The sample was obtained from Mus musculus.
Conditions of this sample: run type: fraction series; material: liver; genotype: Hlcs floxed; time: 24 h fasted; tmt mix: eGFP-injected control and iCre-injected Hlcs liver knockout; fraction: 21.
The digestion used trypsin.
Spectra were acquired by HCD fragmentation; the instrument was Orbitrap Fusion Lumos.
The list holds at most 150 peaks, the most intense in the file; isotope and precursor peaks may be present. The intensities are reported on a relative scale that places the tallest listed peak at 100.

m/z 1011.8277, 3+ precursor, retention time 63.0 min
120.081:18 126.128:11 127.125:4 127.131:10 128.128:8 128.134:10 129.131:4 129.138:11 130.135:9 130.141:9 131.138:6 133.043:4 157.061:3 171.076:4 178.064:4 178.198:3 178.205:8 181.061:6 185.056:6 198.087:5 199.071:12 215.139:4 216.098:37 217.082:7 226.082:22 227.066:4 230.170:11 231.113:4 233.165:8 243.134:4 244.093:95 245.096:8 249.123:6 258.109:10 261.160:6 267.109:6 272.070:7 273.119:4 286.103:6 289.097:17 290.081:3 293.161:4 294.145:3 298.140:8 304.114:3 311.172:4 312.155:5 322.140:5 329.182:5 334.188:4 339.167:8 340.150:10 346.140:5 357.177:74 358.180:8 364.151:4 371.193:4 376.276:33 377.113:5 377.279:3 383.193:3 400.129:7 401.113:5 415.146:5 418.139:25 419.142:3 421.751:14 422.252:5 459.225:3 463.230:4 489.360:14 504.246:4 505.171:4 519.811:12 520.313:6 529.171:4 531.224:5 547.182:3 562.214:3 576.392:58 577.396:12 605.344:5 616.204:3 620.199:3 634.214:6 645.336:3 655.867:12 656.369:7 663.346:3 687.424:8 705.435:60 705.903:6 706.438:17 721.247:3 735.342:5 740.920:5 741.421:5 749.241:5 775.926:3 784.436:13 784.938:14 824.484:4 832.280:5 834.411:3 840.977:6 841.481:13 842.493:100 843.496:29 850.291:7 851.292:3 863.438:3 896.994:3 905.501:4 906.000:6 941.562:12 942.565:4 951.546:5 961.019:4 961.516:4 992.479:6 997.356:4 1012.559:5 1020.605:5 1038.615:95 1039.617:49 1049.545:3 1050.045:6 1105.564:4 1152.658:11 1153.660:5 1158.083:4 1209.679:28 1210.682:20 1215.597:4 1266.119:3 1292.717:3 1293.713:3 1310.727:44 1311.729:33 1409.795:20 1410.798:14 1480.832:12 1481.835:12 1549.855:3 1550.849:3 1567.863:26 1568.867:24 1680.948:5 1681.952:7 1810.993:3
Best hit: NELFTDSEC[+57.0215]QEISAVTGNPVHESLK[+229.1629] - 99%
PTMs: carbamidomethylation on C9 and a TMT 6/10/11-plex tag on K25
Precursor mass error: +0.4 ppm
Explained intensity: 88%
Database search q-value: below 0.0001
Source protein: Malonyl-CoA decarboxylase, mitochondrial (Mlycd, Q99J39)
Location: 351-375
Protein's organism: Mus musculus
Observed mass: 3032.461 Da
Residues whose order the peaks leave open: N1-E2, T5-E8, C9-Q10
Peak labels: imm F 120.08, reporter ion 126.13, reporter ion 127.13, reporter ion 127.13, reporter ion 128.13, reporter ion 128.13, reporter ion 129.13, reporter ion 129.14, reporter ion 130.14, reporter ion 130.14, reporter ion 131.14, imm C(cam) 133.04, int. TD-18 199.07, int. EL-28 215.14, a(2) 216.10, int. TD 217.08, b(2)-18 226.08, b(2)-17 227.07, whole tag 230.17, int. FT-18 231.11, int. LF-28 233.17, int. EL 243.13, b(2) 244.09, b(2) M+1 245.10, int. FT 249.12, int. QE 258.11, int. LF 261.16, int. HE 267.11, int. EC[+57.0215]-18 272.07, int. TGN 273.12, int. TDS-18 286.10, int. C[+57.0215]Q 289.10, int. EC[+57.0215] 290.08, int. TDS 304.11, int. NPV 311.17, a(3) 329.18, int. PVH 334.19, b(3)-18 339.17, b(3)-17 340.15, int. FTD-18 346.14, b(3) 357.18, b(3) M+1 358.18, int. FTD 364.15, int. QEI 371.19, y(1) 376.28, int. SEC[+57.0215] 377.11, y(1) M+1 377.28, int. EC[+57.0215]Q-18 400.13, int. EC[+57.0215]Q 418.14, int. EC[+57.0215]Q M+1 419.14, y(5)^2 421.75, y(5)^2 M+1 422.25, int. PVHE 463.23, y(2) 489.36, b(4) 504.25, int. SEC[+57.0215]Q 505.17, y(7)^2 519.81, y(7)^2 M+1 520.31, int. C[+57.0215]QEI 531.22, int. EC[+57.0215]QE 547.18, y(3) 576.39, y(3) M+1 577.40, y(9)^2 605.34, y(10)^2 655.87, y(10)^2 M+1 656.37, int. PVHESL 663.35, y(4)-18 687.42, y(4) 705.44, y(4) M+1 706.44, y(12)^2 740.92, y(12)^2 M+1 741.42, y(13)-17^2 775.93, y(13)^2 784.44, y(13)^2 M+1 784.94, y(5)-18 824.48, y(14)^2 840.98, y(5) 842.49, y(5) M+1 843.50, y(15)-17^2 896.99, y(15)^2 905.50, y(15)^2 M+1 906.00, y(6) 941.56, y(6) M+1 942.57, y(16)-17^2 961.02, y(16)-17^2 M+1 961.52, y(7)-18 1020.61, y(7) 1038.62, y(7) M+1 1039.62, y(17)^2 1049.55, y(17)^2 M+1 1050.05, y(8) 1152.66, y(8) M+1 1153.66, y(9) 1209.68, y(9) M+1 1210.68, y(10)-18 1292.72, y(10)-18 M+1 1293.71, y(10) 1310.73, y(10) M+1 1311.73, y(11) 1409.80, y(11) M+1 1410.80, y(12) 1480.83, y(12) M+1 1481.84, y(13)-18 1549.86, y(13)-17 1550.85, y(13) 1567.86, y(13) M+1 1568.87, y(14) 1680.95, y(14) M+1 1681.95